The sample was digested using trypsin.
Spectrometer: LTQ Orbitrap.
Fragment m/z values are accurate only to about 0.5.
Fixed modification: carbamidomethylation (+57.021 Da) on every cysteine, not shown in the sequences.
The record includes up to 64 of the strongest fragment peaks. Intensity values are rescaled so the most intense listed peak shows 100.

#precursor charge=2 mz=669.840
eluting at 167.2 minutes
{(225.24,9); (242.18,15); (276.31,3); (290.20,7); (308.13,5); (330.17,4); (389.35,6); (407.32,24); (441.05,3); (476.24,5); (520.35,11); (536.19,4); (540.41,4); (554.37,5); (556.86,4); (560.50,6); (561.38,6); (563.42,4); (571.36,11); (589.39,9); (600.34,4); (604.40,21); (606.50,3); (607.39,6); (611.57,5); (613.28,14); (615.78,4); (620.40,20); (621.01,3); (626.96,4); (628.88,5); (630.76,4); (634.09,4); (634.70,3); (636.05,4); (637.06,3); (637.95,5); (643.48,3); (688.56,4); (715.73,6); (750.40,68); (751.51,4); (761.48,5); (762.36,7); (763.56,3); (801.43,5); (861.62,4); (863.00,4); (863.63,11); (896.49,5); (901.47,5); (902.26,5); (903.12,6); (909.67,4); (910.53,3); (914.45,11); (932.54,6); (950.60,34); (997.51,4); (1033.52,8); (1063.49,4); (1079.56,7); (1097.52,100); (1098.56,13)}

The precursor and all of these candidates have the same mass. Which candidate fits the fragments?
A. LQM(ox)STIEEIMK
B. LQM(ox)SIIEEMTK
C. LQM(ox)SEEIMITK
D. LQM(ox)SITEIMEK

Option D. For the b and y ions, the match counts are 9 for A, 10 for B, 7 for C and 14 for D.

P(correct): 99%
Marked peaks:
276.31: y2+
407.32: y3+
520.35: y4+
750.40: y6+
863.63: y7+
950.60: y8+
1097.52: y9+
613.28: y10++
242.18: b2+
476.24: b4+
589.39: b5+
1063.49: b9+
1079.56: y9-H2O+
604.40: y10-H2O++
225.24: b2-NH3+
571.36: b5-H2O+
801.43: b7-H2O+
914.45: b8-H2O+
561.38: a5+
751.51: y6+ iso1
1098.56: y9+ iso1